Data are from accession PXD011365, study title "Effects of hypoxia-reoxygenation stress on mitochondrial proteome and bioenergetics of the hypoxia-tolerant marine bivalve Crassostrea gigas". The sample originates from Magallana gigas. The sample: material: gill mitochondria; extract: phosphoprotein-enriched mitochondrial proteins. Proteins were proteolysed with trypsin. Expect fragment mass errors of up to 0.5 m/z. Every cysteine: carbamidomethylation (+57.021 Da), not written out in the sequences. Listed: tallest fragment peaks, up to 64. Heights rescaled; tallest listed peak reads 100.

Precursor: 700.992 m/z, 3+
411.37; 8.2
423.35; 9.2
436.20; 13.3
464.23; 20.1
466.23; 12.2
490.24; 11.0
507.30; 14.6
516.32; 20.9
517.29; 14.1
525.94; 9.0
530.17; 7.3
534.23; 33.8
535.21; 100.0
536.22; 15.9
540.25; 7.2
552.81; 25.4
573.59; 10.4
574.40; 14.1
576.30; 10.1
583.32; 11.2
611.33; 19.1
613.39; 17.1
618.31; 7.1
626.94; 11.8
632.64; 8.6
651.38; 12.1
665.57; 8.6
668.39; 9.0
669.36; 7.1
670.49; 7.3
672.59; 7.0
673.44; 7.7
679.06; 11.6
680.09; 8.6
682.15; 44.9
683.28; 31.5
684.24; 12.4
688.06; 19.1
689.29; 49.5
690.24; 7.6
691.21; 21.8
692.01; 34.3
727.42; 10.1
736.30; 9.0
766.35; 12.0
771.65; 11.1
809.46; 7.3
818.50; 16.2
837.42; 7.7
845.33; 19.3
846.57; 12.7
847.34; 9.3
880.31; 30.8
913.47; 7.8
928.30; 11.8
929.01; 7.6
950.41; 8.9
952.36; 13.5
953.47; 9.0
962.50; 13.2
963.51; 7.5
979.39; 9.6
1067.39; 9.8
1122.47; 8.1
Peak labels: y4+ 466.23, y6+ 651.38, y7+ 766.35, y8+ 880.31, y9+ 979.39, y10++ 525.94, y11++ 576.30, b5+ 516.32, b8+ 837.42, b9+ 950.41, b11+ 1122.47, b12++ 611.33, b13++ 668.39, b16++ 818.50
Candidates, best first:
- ANSENTGYLTAVNDNAGYAR (90%)
Elemental formula: C87H133N27O34
Theoretical neutral mass: 2099.9508 Da
Matched intensity: 19%
Backbone bonds with an ion: 9 of 19
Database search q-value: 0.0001
Residues the ladder does not order: A1-N5, T6-Y8, N15-A16, G17-R20